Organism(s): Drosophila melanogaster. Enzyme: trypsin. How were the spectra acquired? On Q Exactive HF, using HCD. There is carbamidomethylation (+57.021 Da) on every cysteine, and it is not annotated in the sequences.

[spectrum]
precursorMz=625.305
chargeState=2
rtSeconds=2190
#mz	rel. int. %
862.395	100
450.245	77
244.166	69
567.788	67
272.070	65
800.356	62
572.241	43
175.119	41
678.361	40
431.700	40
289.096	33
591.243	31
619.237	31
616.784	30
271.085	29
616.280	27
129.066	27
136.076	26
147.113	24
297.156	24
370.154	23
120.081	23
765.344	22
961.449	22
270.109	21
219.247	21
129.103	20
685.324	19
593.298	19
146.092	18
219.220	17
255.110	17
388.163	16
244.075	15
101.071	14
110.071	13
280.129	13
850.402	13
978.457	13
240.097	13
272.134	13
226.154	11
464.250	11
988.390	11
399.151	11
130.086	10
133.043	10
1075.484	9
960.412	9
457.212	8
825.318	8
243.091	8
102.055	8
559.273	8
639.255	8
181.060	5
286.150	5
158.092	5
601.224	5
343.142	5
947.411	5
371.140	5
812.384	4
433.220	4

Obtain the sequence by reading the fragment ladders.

Since the precursor at m/z 625.305 has charge 2+, its neutral mass is 1248.595 Da.

y ladder, starting at 19.018 for water plus a proton, read from the C-terminus:
y1 175.119: +156.101 = R
y3 450.245: +275.126 = possibly F + Q, or K + M(+15.99)
y5 678.361: +228.116 = possibly D + L/I, or E + V
y7 850.402: +172.041 = possibly D + G
y8 978.457: +128.055 = Q
From the final y ion to the whole peptide (MH+): 271.15 = possibly D + R

b series, N-terminal residue first, counted from a proton (1.007):
b2 272.134: +271.127 = possibly D + R
b4 457.212: +185.078 = possibly A + N, or G + Q
b5 572.241: +115.029 = D
b6 685.324: +113.083 = L/I
b7 800.356: +115.032 = D
b8 947.411: +147.055 = F
b9 1075.484: +128.073 = Q
Step from the last b ion to MH+ less water: 156.11 = R

Given the precursor mass, the b ion at 457.212 and the y ion at 850.402 break bonds that are 57.00 apart: G

So far the sequence reads (271.127 Da)QGDLDFQR, with masses in place of the unread parts. L is written for L/I.

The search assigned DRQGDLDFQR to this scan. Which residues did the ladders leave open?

DR weighs 271.128, for the gap of 271.127.
Whole peptide: calculated 1248.585 Da, measured 1248.595.

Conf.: probable
Ions assigned: 450.25 [y3], 567.79 [y9(2+)], 800.36 [b7], 572.24 [b5], 175.12 [y1], 678.36 [y5], 616.78 [precursor-17(2+)], 120.08 [Imm-F], 961.45 [y8-17], 685.32 [b6], 255.11 [b2-17], 101.07 [Imm-Q], 850.40 [y7], 978.46 [y8], 272.13 [b2], 1075.48 [b9], 457.21 [b4], 559.27 [y9-17(2+)], 286.15 [y2-17], 158.09 [y1-17], 947.41 [b8], 433.22 [y3-17]
Probable second peptide in the scan: QCVPGDEGYPK, charge 2, m/z 625.28; its peaks: 147.11 [y1], 244.17 [y2], 289.10 [b2], 388.16 [b3], 464.25 [y4], 765.34 [y7], 862.40 [y8]